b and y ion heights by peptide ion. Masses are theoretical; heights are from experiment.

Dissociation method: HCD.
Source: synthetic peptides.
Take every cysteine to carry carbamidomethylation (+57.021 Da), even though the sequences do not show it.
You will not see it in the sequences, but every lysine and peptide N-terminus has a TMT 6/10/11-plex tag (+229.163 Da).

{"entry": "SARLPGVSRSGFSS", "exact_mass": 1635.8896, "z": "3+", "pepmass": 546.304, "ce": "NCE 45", "mz_array": [106.050, 193.082, 272.674, 317.202, 329.216, 388.239, 406.253, 455.787, 490.743, 544.340, 577.354, 640.305, 660.855, 727.337, 826.405, 883.427, 980.480, 1093.564], "intensity_array": [0.24, 0.28, 1.00, 0.25, 0.02, 0.43, 0.13, 0.18, 0.04, 0.03, 0.01, 0.04, 0.04, 0.15, 0.07, 0.27, 0.47, 0.08], "label": ["y1", "y2", "b3 2+", "b1", "b4 2+", "b2", "b6 2+", "b7 2+", "y10 2+", "b3", "b9 2+", "y6", "y13 2+", "y7", "y8", "y9", "y10", "y11"]}

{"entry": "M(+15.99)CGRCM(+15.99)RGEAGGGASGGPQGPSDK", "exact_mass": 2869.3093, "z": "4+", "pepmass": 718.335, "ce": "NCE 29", "mz_array": [289.671, 338.197, 366.708, 376.276, 467.202, 479.264, 491.303, 507.775, 536.285, 578.335, 600.592, 619.599, 638.606, 670.957, 675.387, 713.643, 732.409, 732.650, 765.001, 794.012, 832.354, 856.868, 860.468, 900.384, 928.895, 957.405, 1069.961, 1098.472], "intensity_array": [0.01, 0.54, 0.25, 0.33, 0.01, 0.34, 0.24, 0.05, 0.01, 0.40, 0.02, 0.03, 0.28, 0.13, 1.00, 0.50, 0.99, 0.48, 0.01, 0.03, 0.03, 0.03, 0.09, 0.05, 0.10, 0.60, 0.19, 0.18], "label": ["y3 2+", "y4 2+", "y5 2+", "y1", "b9 3+", "y7 2+", "y2", "y8 2+", "y9 2+", "y3", "b15 3+", "b16 3+", "b17 3+", "b18 3+", "y4", "b19 3+", "y5", "b20 3+", "b21 3+", "b22 3+", "b23 3+", "b14 2+", "y6", "b15 2+", "b16 2+", "b17 2+", "b19 2+", "b20 2+"]}

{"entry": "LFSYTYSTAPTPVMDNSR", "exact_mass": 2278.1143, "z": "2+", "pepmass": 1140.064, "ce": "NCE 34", "mz_array": [175.119, 262.151, 343.254, 376.194, 490.323, 491.221, 577.355, 622.261, 740.418, 818.383, 841.466, 1004.529, 1016.483, 1087.520, 1091.561, 1188.568, 1192.609, 1263.646, 1275.600, 1438.663, 1461.746, 1539.711], "intensity_array": [0.17, 0.08, 0.78, 1.00, 0.63, 0.22, 0.39, 0.16, 0.33, 0.27, 0.43, 0.18, 0.69, 0.20, 0.26, 0.20, 0.23, 0.37, 0.20, 0.23, 0.10, 0.16], "label": ["y1", "y2", "b1", "y3", "b2", "y4", "b3", "y5", "b4", "y7", "b5", "b6", "y9", "y10", "b7", "y11", "b8", "b9", "y12", "y13", "b11", "y14"]}

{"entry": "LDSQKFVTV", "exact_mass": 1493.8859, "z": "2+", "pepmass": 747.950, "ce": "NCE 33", "mz_array": [219.134, 343.254, 458.281, 515.818, 545.313, 589.353, 638.887, 673.372, 689.411, 822.529, 950.587, 1030.630, 1037.619, 1152.646, 1177.698], "intensity_array": [0.04, 0.15, 0.40, 0.23, 0.07, 0.58, 1.00, 0.07, 0.47, 0.05, 0.03, 0.01, 0.13, 0.07, 0.01], "label": ["y2", "b1", "b2", "b5 2+", "b3", "b6 2+", "b7 2+", "b4", "b8 2+", "y5", "y6", "b5", "y7", "y8", "b6"]}

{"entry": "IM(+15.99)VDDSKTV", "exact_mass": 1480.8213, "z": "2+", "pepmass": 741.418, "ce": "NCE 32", "mz_array": [343.254, 490.290, 576.392, 589.358, 632.355, 663.424, 682.878, 704.385, 778.451, 819.412, 893.478, 906.444, 992.546, 1139.582, 1263.702], "intensity_array": [0.77, 0.15, 0.10, 0.08, 0.32, 1.00, 0.22, 0.23, 0.42, 0.41, 0.22, 0.03, 0.13, 0.18, 0.18], "label": ["b1", "b2", "y3", "b3", "b7 2+", "y4", "b8 2+", "b4", "y5", "b5", "y6", "b6", "y7", "y8", "b7"]}

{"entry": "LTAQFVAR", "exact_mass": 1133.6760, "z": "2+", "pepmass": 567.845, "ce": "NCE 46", "mz_array": [175.119, 246.156, 343.254, 345.224, 444.302, 492.293, 515.339, 620.352, 643.398, 691.389, 790.466, 792.436, 889.534], "intensity_array": [0.91, 0.13, 0.35, 0.07, 0.37, 0.08, 0.62, 0.05, 1.00, 0.10, 0.20, 0.15, 0.01], "label": ["y1", "y2", "b1", "y3", "b2", "y4", "b3", "y5", "b4", "y6", "b5", "y7", "b6"]}